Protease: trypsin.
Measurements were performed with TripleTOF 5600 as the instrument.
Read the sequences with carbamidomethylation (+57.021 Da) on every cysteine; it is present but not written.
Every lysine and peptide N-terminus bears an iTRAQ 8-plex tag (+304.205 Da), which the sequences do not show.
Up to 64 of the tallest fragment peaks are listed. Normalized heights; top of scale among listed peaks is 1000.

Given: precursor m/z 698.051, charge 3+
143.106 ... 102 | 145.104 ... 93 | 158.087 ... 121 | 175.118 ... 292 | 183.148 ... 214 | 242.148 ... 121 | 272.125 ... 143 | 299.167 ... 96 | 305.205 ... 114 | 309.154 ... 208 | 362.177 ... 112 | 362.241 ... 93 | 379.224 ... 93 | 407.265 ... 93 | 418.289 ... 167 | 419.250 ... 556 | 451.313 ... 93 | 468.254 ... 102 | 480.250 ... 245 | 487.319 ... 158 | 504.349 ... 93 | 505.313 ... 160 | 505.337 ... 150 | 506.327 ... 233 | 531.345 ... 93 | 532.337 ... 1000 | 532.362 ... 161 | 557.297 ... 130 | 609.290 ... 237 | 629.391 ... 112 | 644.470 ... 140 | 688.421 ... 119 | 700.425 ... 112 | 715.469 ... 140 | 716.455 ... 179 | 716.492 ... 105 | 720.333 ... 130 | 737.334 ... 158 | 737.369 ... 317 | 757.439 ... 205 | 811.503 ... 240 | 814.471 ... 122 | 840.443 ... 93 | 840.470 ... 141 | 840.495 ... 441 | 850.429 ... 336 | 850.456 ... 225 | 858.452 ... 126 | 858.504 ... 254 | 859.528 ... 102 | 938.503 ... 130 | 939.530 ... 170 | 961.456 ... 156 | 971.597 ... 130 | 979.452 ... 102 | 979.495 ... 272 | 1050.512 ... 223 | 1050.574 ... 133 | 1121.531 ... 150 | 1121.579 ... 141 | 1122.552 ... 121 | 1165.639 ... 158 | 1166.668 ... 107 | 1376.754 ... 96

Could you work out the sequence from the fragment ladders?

Precursor: m/z 698.051; charge: 3+; neutral mass: 2091.131 Da.

y series, read from the C-terminus, starting from water plus a proton (19.018):
y1 175.118: +156.100 = R
y? 480.250: +305.132 = an unassigned stretch
y? 609.290: +129.040 = E
y? 737.369: +128.079 = Q
y? 979.495: +242.126 = a gap that may be E + L/I (this step gives no order)
y? 1050.512: +71.017 = A
Subtracting the last y ion from MH+: 1041.63 = an unassigned stretch

b series, read from the N-terminus, starting from a proton (1.007):
b1 419.250: +418.243 = N with the terminal +304.21
b2 532.337: +113.087 = L/I
b3 629.391: +97.054 = P
b4 700.425: +71.034 = A
b5 757.439: +57.014 = G
b6 858.504: +101.065 = T
b7 971.597: +113.093 = L/I

The complement of y 1050.512 lies 71.04 from b 971.597: A

Result: NLPAGTLAA<gap 242.126>QE<gap 305.132>R, incomplete where a mass is shown. Mass does not tell L from I, so L stands for either.

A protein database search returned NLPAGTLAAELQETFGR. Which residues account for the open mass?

- EL: calculated 242.127, observed 242.126
- TFG: calculated 305.138, observed 305.132
Calculated mass 2091.127 Da; observed 2091.131 Da.

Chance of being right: 99%
Interpreted peaks:
y1 175.118
int(LQ) 242.148
int(AAE) 272.125
y3-NH3 362.177
b1 419.250
y4 480.250
a2 504.349
b2 532.337
y5 609.290
b3 629.391
b4 700.425
y6-NH3 720.333
y6 737.369
b5 757.439
b6-H2O 840.495
y7 850.429
b6 858.504
y8-H2O 961.456
b7 971.597
y8 979.495
y9 1050.512
y10 1121.579